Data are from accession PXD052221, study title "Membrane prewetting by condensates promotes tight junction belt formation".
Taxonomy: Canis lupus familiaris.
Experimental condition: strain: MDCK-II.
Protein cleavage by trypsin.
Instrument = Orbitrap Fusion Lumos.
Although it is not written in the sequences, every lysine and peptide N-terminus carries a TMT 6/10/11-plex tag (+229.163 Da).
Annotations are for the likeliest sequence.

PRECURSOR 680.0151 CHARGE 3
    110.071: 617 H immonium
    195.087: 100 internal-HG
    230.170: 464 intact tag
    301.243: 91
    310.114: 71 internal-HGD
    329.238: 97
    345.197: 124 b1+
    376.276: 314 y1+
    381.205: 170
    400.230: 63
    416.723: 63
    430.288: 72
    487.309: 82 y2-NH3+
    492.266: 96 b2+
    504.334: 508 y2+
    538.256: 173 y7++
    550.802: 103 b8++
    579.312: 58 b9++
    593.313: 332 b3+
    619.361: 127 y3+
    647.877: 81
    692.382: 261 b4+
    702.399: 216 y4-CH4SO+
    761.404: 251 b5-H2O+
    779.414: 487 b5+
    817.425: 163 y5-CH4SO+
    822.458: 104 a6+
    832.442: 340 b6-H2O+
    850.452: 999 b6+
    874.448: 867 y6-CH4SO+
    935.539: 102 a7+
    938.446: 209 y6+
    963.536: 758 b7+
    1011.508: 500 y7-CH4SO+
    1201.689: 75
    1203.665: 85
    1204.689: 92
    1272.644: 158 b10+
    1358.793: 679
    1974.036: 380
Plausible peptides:
1. DFTVSALHGDM[Oxidation]DQK	moderate
2. DFTVSAIHGDM[Oxidation]DQK	very weak
The I/L forms fit the peaks equally well.
Measured neutral mass: 2037.023 Da